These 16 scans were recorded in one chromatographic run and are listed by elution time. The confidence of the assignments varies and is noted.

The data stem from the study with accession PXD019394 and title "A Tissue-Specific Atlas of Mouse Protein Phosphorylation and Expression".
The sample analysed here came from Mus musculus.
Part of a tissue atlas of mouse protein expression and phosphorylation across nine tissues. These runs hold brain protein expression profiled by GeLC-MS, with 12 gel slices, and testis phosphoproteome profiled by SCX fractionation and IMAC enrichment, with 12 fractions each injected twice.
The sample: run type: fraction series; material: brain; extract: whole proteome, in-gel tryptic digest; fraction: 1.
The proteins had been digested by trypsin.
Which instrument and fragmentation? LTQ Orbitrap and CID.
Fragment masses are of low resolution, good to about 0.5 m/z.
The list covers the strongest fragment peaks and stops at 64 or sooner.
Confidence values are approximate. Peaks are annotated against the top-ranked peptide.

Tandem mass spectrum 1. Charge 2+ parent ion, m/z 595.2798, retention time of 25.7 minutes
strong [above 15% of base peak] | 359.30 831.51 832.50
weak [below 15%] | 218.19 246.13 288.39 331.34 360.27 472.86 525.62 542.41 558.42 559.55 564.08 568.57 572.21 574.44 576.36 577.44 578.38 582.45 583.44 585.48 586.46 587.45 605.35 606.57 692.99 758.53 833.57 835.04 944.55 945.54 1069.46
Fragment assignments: y8 = 831.51, y9 +I = 944.55, y9(2+) = 472.86, b2 +C(pam)A = 246.13, b3 +I = 359.30, b5 +PE = 585.48, b3+i = 360.27, y8+i = 832.50, y9+i = 945.54
Shortlist:
1. C(pam)AIPEGNESAK: 40%

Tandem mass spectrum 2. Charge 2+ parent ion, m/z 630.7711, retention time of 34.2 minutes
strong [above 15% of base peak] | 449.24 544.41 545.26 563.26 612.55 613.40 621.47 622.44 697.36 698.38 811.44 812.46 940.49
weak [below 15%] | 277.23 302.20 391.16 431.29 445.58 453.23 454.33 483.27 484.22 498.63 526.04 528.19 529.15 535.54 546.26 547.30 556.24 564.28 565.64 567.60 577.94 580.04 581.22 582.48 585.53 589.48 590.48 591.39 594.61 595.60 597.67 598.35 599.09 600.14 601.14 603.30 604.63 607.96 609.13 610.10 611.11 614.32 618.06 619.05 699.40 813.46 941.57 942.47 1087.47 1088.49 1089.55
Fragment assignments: y3 +YDR = 453.23, y4 +M(ox) = 600.14, y5 +P = 697.36, y6 +N = 811.44, y7 +E = 940.49, y8 +F = 1087.47, y8(2+) = 544.41, b4 = 449.24, b5 +N = 563.26, b3-H2O = 302.20, b4-H2O = 431.29, p-H2O(2+) = 621.47, b5+i = 564.28, y4+i = 601.14, y5+i = 698.38, y6+i = 812.46, y7+i = 941.57, y8+i = 1088.49
Shortlist:
1. ATFENPM(ox)YDR selected as M+1: 99%
Elemental formula: C54H78N14O19S | Matched intensity: 54% | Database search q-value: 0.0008

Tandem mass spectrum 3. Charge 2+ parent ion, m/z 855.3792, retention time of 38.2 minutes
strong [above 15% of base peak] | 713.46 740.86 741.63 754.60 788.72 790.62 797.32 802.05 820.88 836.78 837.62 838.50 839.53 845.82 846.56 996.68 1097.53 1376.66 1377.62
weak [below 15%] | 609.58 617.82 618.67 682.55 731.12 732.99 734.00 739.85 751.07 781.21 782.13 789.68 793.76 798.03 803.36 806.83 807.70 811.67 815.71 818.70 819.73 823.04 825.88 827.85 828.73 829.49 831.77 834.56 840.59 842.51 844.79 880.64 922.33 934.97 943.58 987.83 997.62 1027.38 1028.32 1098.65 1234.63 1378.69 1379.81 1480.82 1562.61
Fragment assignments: y5 = 682.55, y6 +E = 811.67, y8 +GQ = 996.68, y10 +HT = 1234.63, y12(2+) +TE = 732.99, b6 = 713.46, b12 = 1376.66, b13 +W = 1562.61, b10-NH3 or y9 = 1097.53, p-H2O(2+) = 845.82, y8+i = 997.62, b12+i = 1377.62
Shortlist:
1. DETEHTGQESYVWK selected as M+1: 99%
Elemental formula: C74H105N19O28 | Matched intensity: 20% | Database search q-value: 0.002

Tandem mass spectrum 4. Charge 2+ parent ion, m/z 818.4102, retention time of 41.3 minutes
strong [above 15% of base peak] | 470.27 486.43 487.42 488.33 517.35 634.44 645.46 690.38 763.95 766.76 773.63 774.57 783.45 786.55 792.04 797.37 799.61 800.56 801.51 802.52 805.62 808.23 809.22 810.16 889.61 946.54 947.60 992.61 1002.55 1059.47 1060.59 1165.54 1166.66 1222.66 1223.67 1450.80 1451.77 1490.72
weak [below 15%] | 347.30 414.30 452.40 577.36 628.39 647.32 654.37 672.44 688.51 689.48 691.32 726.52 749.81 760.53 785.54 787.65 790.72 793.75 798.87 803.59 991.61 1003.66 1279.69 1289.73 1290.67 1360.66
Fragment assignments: y3 +AEK = 347.30, y5 +GL = 517.35, y6 +Q = 645.46, y7 +D = 760.53, y8 +E(cam) = 946.54, y9 +L = 1059.47, y10 +Y = 1222.66, y12 +DL = 1450.80, b4 = 414.30, b5 +Y = 577.36, b6 +L = 690.38, b8 +E(cam)D = 991.61, b11 +QGL = 1289.73, b12 +A = 1360.66, y6-NH3 = 628.39, b6-H2O = 672.44, y8+i = 947.60, y9+i = 1060.59, y10+i = 1223.67, b11+i = 1290.67, y12+i = 1451.77
Shortlist:
1. GKDLYLE(cam)DQGLAEK: 60%
2. GKDLYLED(cam)QGLAEK: 15%
Too few site-determining ions to place the modification firmly.

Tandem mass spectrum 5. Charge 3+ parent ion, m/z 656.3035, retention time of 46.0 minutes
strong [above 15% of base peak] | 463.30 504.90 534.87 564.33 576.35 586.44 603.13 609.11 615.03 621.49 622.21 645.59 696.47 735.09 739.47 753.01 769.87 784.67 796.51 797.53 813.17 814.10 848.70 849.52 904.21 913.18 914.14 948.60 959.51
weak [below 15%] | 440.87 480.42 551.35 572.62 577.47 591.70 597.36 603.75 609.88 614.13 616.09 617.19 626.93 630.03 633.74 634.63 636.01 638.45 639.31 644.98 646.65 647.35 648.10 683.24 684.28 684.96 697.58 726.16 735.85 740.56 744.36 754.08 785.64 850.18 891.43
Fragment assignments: y5 = 463.30, y6 +L = 576.35, y7 +Y = 739.47, y8 +G = 796.51, y9 +Y = 959.51, y9(2+) = 480.42, y11(2+) +EQ = 609.11, y12(2+) +E(na) = 684.28, y13(2+) +T = 735.09, y14(2+) +V = 784.67, y15(2+) +G = 813.17, y16(2+) +A = 848.70, y17(2+) +E = 913.18, y18(2+) +A = 948.60, b9(2+) = 440.87, b10(2+) +Q = 504.90, b11(2+) +Y = 586.44, b12(2+) +G = 615.03, b13(2+) +Y = 696.47, b14(2+) +L = 753.01, y7+i = 740.56, y8+i = 797.53
Shortlist:
1. AAEAGVTEEQYGYLGTSAK plus a sodium ion in place of a proton (+21.982 Da), site not determined: 90%

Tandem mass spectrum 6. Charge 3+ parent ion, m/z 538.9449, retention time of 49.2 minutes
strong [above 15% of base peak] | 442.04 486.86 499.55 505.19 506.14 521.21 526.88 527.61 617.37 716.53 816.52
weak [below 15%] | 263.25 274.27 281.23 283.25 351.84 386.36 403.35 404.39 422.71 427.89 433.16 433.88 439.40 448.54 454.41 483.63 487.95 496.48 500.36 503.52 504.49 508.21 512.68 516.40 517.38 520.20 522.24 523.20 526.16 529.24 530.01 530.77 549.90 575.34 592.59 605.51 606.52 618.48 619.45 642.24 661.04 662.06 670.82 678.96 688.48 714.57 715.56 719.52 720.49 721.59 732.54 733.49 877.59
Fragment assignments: y2 +VR = 274.27, y3 +E = 403.35, y4 +L = 516.40, y5 +T = 617.37, y6 +D = 732.54, y7(2+) +Y = 448.54, y8(2+) +N = 505.19, b4 = 506.14, b5 +V = 605.51, b6 +N = 719.52, b7(2+) +Y = 442.04, b8(2+) +D = 499.55, b9(2+) +T = 549.90, b10(2+) +L = 606.52, b11(2+) +E = 670.82, y5+i = 618.48, y6+i = 733.49
Shortlist:
1. FKTEVNYDTLEVR selected as M+1: 99%
Elemental formula: C72H112N18O24 | Matched intensity: 25% | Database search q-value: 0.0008

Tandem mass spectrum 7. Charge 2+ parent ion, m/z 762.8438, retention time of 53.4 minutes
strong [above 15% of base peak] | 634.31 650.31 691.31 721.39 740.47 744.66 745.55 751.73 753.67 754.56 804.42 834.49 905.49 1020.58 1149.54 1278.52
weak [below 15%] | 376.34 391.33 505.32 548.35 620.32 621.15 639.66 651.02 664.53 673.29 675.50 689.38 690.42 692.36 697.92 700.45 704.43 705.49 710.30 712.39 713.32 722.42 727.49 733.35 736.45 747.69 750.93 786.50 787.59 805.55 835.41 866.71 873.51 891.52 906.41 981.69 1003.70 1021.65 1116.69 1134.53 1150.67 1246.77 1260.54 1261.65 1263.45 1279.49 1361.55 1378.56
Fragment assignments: -
Shortlist: unknown

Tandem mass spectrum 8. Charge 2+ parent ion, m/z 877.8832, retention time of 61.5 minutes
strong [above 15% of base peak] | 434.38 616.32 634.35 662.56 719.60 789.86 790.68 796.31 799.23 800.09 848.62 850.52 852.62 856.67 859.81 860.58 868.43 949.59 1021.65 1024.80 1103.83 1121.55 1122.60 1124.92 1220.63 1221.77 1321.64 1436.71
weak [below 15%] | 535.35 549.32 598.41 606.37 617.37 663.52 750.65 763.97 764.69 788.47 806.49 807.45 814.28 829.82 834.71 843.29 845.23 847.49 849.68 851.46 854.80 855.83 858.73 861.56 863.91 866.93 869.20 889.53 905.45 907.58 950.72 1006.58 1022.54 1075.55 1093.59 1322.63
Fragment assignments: -
Shortlist: unknown

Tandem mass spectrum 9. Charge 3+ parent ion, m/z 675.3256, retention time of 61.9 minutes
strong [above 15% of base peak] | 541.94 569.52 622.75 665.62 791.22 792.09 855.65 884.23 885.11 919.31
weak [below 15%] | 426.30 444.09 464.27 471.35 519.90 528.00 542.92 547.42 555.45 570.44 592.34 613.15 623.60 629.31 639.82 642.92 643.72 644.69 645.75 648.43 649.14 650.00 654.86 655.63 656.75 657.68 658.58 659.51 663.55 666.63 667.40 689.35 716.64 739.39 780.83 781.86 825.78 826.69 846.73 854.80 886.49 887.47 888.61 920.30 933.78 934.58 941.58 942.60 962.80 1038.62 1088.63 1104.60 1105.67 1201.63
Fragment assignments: y4 = 464.27, y5 +Q = 592.34, y6 +F = 739.39, y7 +F = 886.49, y9(2+) +PV = 541.94, y16(2+) = 919.31, b9 = 941.58, b9(2+) = 471.35, b10 +P = 1038.62, b10(2+) = 519.90, b11(2+) +V = 569.52, b12(2+) +F = 642.92, b13(2+) +F = 716.64, y7+i = 887.47, b9+i = 942.60
Shortlist:
1. VSEGPRPFAPVFFQSDDK selected as M+1: 45%
2. VSEGPRPFAPVFFQ(deam)SDDK: 20%
The extra dalton could be deamidation or an isotope peak.

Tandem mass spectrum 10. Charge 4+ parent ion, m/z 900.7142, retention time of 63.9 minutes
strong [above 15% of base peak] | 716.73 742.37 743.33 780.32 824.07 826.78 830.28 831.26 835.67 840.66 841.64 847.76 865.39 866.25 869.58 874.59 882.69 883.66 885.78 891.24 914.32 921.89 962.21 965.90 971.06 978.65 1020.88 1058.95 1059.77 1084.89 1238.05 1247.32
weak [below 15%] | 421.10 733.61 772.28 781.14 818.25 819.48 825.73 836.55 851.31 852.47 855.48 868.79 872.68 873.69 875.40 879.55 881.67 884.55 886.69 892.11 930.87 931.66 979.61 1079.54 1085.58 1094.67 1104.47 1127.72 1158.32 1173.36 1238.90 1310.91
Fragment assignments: y8 = 881.67, y9 +P = 978.65, y13(2+) = 716.73, y15(2+) +VQ = 830.28, y16(2+) +A = 865.39, y18(2+) +IS = 965.90, y19(2+) +W = 1058.95, y21(2+) +QA = 1158.32, b13(2+) = 742.37, b14(2+) +W = 835.67, b17(2+) +ISA = 971.06, b22(2+) = 1247.32, b23(3+) +K = 874.59, b8-NH3 = 851.31, b18(2+) or y27(3+) = 1020.88, y22(2+) or b22-H2O(2+) = 1238.05, y9+i = 979.61
Shortlist:
1. HVSSQDTLQQC(cam)QAWISAVQPDLKPSPQPPLSR selected as M+1: 70%
2. HVSSQDTLQQC(cam)QAWISAVQPDLKPSPQ(deam)PPLSR: 15%
The extra dalton could be deamidation or an isotope peak.

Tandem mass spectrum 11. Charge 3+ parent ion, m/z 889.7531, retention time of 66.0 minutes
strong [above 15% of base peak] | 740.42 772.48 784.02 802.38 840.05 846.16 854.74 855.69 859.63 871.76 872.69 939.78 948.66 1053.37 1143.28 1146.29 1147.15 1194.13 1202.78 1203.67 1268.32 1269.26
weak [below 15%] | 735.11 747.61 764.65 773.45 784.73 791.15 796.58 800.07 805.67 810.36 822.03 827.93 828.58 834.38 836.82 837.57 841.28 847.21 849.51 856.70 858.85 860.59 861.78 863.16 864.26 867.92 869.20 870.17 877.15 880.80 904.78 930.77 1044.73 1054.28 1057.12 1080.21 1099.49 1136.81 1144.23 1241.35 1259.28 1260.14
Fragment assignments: y7 = 772.48, y8 +S = 859.63, y14(2+) = 747.61, y15(2+) +S = 791.15, y22(2+) = 1099.49, y23(2+) +S = 1143.28, y25(2+) +PV = 1241.35, b20(2+) = 948.66, b24(2+) = 1146.29, b25(2+) +L = 1202.78, b26(2+) +M = 1268.32, y7+i = 773.45, y8+i = 860.59
Shortlist:
1. SVPVSSGGEGETSPHSLEASPLGQLMN: 99%
Elemental formula: C111H179N31O43S | Matched intensity: 30% | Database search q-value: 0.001

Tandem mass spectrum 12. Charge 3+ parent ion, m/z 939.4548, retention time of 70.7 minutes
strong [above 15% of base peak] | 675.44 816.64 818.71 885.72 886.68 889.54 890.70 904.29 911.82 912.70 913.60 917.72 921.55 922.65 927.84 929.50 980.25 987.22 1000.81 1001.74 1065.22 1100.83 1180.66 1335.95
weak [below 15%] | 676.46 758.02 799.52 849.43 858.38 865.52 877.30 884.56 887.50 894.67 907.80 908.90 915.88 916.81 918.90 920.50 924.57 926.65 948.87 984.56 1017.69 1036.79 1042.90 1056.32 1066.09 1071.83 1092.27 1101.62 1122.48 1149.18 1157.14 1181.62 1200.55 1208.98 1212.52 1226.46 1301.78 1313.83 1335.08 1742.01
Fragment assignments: y6 = 675.44, y8 +DV = 889.54, y9 +Q = 1017.69, y10 +Y = 1180.66, y13(2+) +GNY = 758.02, y15(2+) +SI = 858.38, y16(2+) +G = 886.68, y18(2+) +LN(deam) = 1000.81, y19(2+) +E = 1065.22, y20(2+) +A = 1100.83, y21(2+) +L = 1157.14, b8 = 929.50, b12 = 1301.78, b15(2+) +GNY = 818.71, y6+i = 676.46, y10+i = 1181.62
Shortlist:
1. LM(ox)NQLAELN(deam)GSIGNYYQDVTDAQIK selected as M+1: 65%

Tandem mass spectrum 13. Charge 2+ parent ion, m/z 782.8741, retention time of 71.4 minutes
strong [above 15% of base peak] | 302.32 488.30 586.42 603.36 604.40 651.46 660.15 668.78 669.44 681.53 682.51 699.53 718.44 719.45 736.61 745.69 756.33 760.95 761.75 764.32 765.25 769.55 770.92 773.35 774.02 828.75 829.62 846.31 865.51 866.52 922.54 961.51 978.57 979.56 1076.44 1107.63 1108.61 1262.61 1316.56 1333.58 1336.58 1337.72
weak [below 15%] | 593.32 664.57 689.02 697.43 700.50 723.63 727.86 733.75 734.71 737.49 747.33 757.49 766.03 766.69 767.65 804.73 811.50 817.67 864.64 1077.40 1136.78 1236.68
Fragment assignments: -
Shortlist: no peptide assigned

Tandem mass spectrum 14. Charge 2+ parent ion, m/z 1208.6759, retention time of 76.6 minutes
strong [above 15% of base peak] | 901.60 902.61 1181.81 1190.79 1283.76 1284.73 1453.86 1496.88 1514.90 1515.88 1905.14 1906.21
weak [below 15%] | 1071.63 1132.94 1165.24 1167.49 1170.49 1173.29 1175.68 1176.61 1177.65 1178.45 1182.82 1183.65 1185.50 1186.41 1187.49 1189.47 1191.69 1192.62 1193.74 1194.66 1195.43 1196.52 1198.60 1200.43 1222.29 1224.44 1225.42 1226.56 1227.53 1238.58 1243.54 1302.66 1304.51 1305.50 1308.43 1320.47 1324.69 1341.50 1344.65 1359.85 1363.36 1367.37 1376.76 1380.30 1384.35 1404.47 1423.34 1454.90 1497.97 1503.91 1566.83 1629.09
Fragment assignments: y8 = 901.60, y10 +AV = 1071.63, y12 +PD = 1283.76, y14 +GL = 1453.86, y15 +L = 1566.83, y18 +PLQ = 1905.14, b16 = 1514.90, b16-H2O = 1496.88, y8+i = 902.61, y12+i = 1284.73, y14+i = 1454.90, b16-H2O+i = 1497.97, b16+i = 1515.88, y18+i = 1906.21
Shortlist:
1. APGVSVPLQLGLPDAVPPQYGALR selected as M+1: 90%
Elemental formula: C111H179N29O31 | Matched intensity: 47% | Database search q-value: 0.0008

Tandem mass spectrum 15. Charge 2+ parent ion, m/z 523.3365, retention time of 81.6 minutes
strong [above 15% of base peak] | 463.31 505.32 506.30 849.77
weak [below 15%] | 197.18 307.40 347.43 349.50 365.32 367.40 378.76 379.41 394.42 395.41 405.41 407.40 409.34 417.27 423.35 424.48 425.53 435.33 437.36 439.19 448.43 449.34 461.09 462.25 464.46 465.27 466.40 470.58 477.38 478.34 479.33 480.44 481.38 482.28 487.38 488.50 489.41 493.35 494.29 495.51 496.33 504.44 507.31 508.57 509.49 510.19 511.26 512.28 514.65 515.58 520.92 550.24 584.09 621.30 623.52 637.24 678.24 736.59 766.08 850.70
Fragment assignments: y3 +SIK = 347.43, y5 +LY = 623.52, y6 +L = 736.59, y7 +L = 849.77, b2 +PV = 197.18, b4 +LL = 423.35, y4-NH3 = 493.35, b4-H2O = 405.41, p-H2O(2+) = 514.65, y7+i = 850.70
Shortlist:
1. PVLLLYSIK: 55%

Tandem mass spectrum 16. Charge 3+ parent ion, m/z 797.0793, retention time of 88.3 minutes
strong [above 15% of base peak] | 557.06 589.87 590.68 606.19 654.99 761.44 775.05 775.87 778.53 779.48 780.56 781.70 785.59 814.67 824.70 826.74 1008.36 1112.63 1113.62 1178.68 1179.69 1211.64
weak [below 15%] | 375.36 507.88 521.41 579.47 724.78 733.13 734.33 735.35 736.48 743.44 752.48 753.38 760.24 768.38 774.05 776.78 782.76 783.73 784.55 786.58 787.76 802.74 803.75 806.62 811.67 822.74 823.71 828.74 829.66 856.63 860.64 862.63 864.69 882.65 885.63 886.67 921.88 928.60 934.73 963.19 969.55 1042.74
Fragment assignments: y3 +SLR = 375.36, y5 +GF = 579.47, y10 = 1178.68, y10(2+) = 589.87, b7 = 760.24, b9 +PA = 928.60, b11 +IA = 1112.63, b11(2+) = 557.06, b12 +V = 1211.64, b13(2+) +P = 654.99, b18(2+) = 934.73, b19(2+) +F = 1008.36, b11-H3PO4(2+) = 507.88, b18-H3PO4(2+) = 885.63, b13-H3PO4(2+) or b12(2+) = 606.19, y10+i = 1179.69
Shortlist:
1. LSTS(ph)PPPPAIAVPLLEM(ox)GFSLR: 70%
2. LS(ph)TSPPPPAIAVPLLEM(ox)GFSLR: 15%
3. LST(ph)SPPPPAIAVPLLEM(ox)GFSLR: 5%
Too few site-determining ions to place the modification firmly.